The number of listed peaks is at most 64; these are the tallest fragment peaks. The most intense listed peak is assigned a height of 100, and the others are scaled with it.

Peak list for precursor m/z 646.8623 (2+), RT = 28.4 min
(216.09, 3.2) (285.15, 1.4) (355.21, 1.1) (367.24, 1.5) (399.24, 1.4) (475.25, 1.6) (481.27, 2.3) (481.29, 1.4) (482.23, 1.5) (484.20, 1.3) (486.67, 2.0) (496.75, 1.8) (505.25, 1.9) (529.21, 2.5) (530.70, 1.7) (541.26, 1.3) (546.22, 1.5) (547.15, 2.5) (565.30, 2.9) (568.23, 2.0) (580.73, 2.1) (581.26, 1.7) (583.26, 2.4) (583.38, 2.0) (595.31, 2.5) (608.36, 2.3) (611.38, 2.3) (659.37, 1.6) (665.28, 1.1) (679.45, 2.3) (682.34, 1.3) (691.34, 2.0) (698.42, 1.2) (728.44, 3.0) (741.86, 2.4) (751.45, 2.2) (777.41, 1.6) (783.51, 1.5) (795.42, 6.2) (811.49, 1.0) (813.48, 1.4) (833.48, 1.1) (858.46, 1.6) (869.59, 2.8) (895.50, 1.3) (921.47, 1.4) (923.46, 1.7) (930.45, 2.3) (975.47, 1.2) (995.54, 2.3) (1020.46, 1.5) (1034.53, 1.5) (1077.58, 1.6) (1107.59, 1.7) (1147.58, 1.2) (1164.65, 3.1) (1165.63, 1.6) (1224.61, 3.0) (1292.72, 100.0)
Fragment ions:
1292.72	prec
795.42	y(7)
1164.65	y(11)
565.30	b(11)-NH3^2
595.31	y(5)
611.38	b(6)
1107.59	y(10)
777.41	y(7)-H2O
482.23	y(4)
783.51	a(8)
399.24	b(4)
682.34	y(6)
698.42	b(7)
1147.58	y(11)-NH3
811.49	b(8)
Top hit: KGNVVLSLGYN(+0.98)K (prob. 70%)
Measured neutral mass: 1291.710 Da

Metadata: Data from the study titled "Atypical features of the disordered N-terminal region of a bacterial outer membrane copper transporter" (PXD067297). This one is from Caulobacter vibrioides NA1000. Recorded for this sample: strain: NA1000; medium: PYE. The sample was digested using trypsin. Recorded on timsTOF Pro.